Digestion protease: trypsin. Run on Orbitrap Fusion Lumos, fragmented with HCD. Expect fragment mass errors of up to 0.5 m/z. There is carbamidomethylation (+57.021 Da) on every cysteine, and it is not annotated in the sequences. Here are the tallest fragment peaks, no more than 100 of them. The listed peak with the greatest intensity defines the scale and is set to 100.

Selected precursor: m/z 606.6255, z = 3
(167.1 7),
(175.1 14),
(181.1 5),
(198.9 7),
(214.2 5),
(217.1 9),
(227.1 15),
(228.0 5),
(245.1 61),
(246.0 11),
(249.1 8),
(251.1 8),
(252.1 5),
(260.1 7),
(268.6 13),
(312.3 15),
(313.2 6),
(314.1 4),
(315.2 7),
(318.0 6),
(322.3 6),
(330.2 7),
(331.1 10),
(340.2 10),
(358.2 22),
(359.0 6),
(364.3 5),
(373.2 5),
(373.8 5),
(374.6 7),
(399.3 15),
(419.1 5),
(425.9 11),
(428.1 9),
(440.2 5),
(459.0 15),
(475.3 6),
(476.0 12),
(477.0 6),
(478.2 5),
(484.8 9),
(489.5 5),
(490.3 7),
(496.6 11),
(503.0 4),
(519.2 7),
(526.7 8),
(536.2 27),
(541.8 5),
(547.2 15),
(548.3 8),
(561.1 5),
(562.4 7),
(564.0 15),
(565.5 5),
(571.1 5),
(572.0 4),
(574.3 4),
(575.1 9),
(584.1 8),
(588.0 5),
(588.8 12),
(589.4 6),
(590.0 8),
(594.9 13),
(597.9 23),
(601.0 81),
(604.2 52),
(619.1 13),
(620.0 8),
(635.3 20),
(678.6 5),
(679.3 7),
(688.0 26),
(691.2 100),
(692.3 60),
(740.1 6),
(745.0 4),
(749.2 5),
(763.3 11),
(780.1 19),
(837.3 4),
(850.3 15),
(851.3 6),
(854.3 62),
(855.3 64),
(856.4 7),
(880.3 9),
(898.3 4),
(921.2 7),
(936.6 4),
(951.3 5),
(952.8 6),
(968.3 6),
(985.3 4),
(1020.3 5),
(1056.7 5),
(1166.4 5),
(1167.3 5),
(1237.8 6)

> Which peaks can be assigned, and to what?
{"175.1": "y1", "245.1": "y2-NH3", "260.1": "b2", "268.6": "y4++", "331.1": "b3", "399.3": "y3", "425.9": "y7++", "459.0": "y12+++", "484.8": "b9++", "496.6": "y13+++", "536.2": "y4", "601.0": "p-H2O+++", "619.1": "y11++", "635.3": "y5", "688.0": "y12++", "763.3": "y6", "780.1": "y14++", "850.3": "y7", "851.3": "y7 iso1", "968.3": "b9"}

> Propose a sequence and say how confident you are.
QMALHANMASQVHHSR
Confidence: 0.99